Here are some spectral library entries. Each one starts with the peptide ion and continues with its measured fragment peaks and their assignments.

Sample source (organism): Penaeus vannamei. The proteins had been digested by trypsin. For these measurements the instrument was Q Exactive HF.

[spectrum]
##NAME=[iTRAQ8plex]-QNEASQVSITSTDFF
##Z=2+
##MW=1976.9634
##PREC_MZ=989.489
Mass	Abund	assignment
745.446	1.00
433.265	0.77	b1
646.378	0.68
962.479	0.53	b6
1061.547	0.42	b7
1130.567	0.37	b8-H2O
565.358	0.32
203.184	0.32
747.378	0.31	b4
723.424	0.29
676.351	0.28	b3
941.568	0.27
313.154	0.27	y2
221.194	0.26
1148.580	0.26	b8
838.451	0.26
147.110	0.24
141.093	0.23
532.335	0.23
834.418	0.21	b5
405.162	0.21
189.087	0.20
717.452	0.20
235.108	0.19
305.207	0.19
304.114	0.18	int STD
565.788	0.18
136.076	0.17
374.195	0.16
531.278	0.16
1243.654	0.15	b9-H2O
508.335	0.15
451.312	0.15
246.127	0.15
272.124	0.15
171.076	0.14
329.145	0.14
205.190	0.13
944.455	0.13	b6-H2O
223.201	0.13
197.128	0.13
574.794	0.12
1112.565	0.12
472.737	0.12
286.103	0.12	int STD-H2O
302.172	0.12
387.151	0.11
481.742	0.11
681.860	0.11
1111.573	0.11
169.133	0.11
139.087	0.10
547.307	0.10	b2
216.098	0.10
951.535	0.10
201.124	0.10
149.117	0.09
566.369	0.09
263.103	0.09
260.107	0.09
283.140	0.09
417.713	0.09
1072.609	0.09
217.081	0.09
Conf.: very strong

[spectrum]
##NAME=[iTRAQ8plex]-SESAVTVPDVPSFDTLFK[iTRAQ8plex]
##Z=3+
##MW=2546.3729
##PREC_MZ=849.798
Mass	Abund	assignment
451.314	1.00	y1
213.087	0.75	int PD
861.459	0.69	b6-H2O
598.385	0.66	y2
778.421	0.55	b5
960.528	0.54	b7-H2O
679.356	0.43	b4
978.540	0.43	b7
219.192	0.42
879.473	0.41	b6
201.182	0.35
1258.699	0.33	y8
431.233	0.33
159.091	0.32
312.155	0.32	int VPD
447.188	0.28	int PSFD
253.078	0.26
185.092	0.25	int PS
305.208	0.23
1190.620	0.23	b9
145.099	0.19
812.515	0.18	y4
136.076	0.18
711.465	0.17	y3
608.314	0.17	b3
284.160	0.17	int VPS
203.183	0.16
157.097	0.16	int PS-CO
110.071	0.15
629.852	0.15	y8++
530.223	0.14
966.464	0.14
927.544	0.14	y5
221.194	0.13
147.110	0.12
835.454	0.12
521.285	0.12	b2
167.081	0.12	int PS-H2O
418.291	0.12
1289.696	0.12	b10
440.237	0.11
680.351	0.11
143.101	0.11
212.102	0.11
661.329	0.11
127.087	0.11
311.173	0.10
141.092	0.10
729.409	0.10
480.770	0.10
314.141	0.10
331.173	0.10
619.368	0.09
392.240	0.09	b1
934.512	0.09
566.340	0.09
643.309	0.08	int PDVPSF
624.298	0.08
1074.603	0.08	y6
175.119	0.08
102.055	0.08	immonium E
823.475	0.08
564.399	0.08
780.881	0.08
Conf.: very strong

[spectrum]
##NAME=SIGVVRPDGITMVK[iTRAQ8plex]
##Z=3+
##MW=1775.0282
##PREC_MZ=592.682
Mass	Abund	assignment
173.128	1.00	a2
451.311	0.65	y1
550.379	0.31	y2
788.459	0.30	y12++
205.190	0.19
223.200	0.18
201.123	0.18	b2
203.183	0.15
258.144	0.15	b3
104.053	0.15	immonium M
355.068	0.14
881.480	0.14	b9
221.193	0.13
157.097	0.12	int GV
110.071	0.12
149.116	0.09
681.424	0.09	y3
1077.604	0.09	b11-H2O
624.345	0.09
205.100	0.09	int TM-CO
966.572	0.09	a10
994.567	0.09	b10
305.206	0.09
710.415	0.08	y10++
147.110	0.08
175.119	0.08
1095.611	0.08	b11
219.192	0.07
877.486	0.07
139.086	0.07
201.181	0.07
824.461	0.07	b8
160.087	0.06
203.120	0.06
1271.703	0.06
141.093	0.06
895.501	0.06
275.174	0.06
285.009	0.06
253.078	0.05
329.219	0.05	a4
435.270	0.05
129.102	0.05	int GV-CO
233.095	0.05	int TM
156.076	0.05
136.075	0.05
159.103	0.05
537.313	0.05
550.293	0.05
418.292	0.05
323.216	0.05
128.106	0.04
782.458	0.04
1198.651	0.04	a12
145.099	0.04
450.309	0.04
239.094	0.04
721.396	0.04
851.486	0.03
357.211	0.03	b4
1067.613	0.03	y7
1226.652	0.03	b12
275.692	0.03	y2++
711.409	0.03
Conf.: very strong

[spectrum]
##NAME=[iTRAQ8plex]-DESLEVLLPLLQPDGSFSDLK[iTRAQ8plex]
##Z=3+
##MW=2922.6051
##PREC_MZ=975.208
Mass	Abund	assignment
1090.586	1.00	b7
977.505	0.94	b6
1269.659	0.72	y9
878.433	0.70	b5
211.144	0.70	int LP
1203.676	0.65	b8
246.242	0.57
253.079	0.53
183.149	0.49	int LP-CO
451.312	0.46	y1
383.161	0.35
452.285	0.31	int PLLQ
489.255	0.30
324.228	0.30	int LLP
379.154	0.28
564.394	0.28	y2
635.335	0.25	y9++
545.797	0.23
439.723	0.21
766.458	0.20	y4
160.088	0.19
1057.578	0.18	y7
420.234	0.15	b1
295.144	0.14
203.183	0.12
158.081	0.12
377.147	0.12
1380.696	0.11	y10-NH3
1205.691	0.11
163.098	0.11
242.150	0.11	int LQ
749.396	0.11	b4
139.087	0.10
297.144	0.10
949.515	0.10	a6
549.270	0.10
305.208	0.10
221.194	0.10
255.087	0.10
913.518	0.09	y5
201.183	0.09
376.248	0.09
668.336	0.09
259.092	0.08
317.170	0.08
565.383	0.08
454.230	0.08	int LQPD
189.089	0.08
301.437	0.08
690.360	0.08	y10-H2O++
223.199	0.08
679.415	0.07
626.333	0.07	y9-H2O++
149.117	0.07
159.104	0.06
1768.432	0.06
202.216	0.06
602.332	0.06
341.255	0.06
253.109	0.06
574.228	0.06
205.190	0.06
136.076	0.06
253.122	0.06
Conf.: very strong

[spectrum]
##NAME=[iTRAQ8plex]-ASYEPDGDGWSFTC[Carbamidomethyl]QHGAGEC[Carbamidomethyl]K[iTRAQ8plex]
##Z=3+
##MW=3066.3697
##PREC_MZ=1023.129
Mass	Abund	assignment
509.248	1.00
203.184	0.34
755.385	0.31	b4
376.244	0.30	b1
816.323	0.24
925.468	0.23	y6
402.179	0.22
221.195	0.20
1004.435	0.20
834.333	0.18
850.360	0.18
141.094	0.17
147.110	0.16
451.314	0.16	y1
110.072	0.15	immonium H
297.156	0.14
622.334	0.13
354.178	0.12
662.244	0.12
205.191	0.11
213.099	0.11
159.092	0.11	immonium W
341.155	0.11
923.379	0.11
717.255	0.11
967.465	0.10	b6
515.263	0.10
733.330	0.10
1062.526	0.10	y7
1139.511	0.09	b8
305.207	0.09
577.195	0.09
806.340	0.08
797.416	0.08	y4
156.077	0.08
463.284	0.08	b2
833.334	0.08
531.766	0.08	y7++
868.449	0.08	y5
745.284	0.08
386.204	0.08
611.345	0.08	y2
201.183	0.08
242.114	0.08
832.354	0.08
519.164	0.08
661.246	0.08
715.330	0.07
626.343	0.07	b3
873.345	0.07
130.065	0.07
644.233	0.07
274.087	0.07
313.151	0.07
576.191	0.07
634.271	0.07
1382.593	0.07	b10
223.201	0.07
565.209	0.07
905.373	0.07
708.284	0.07
619.240	0.07
986.426	0.07
788.324	0.06
Conf.: very strong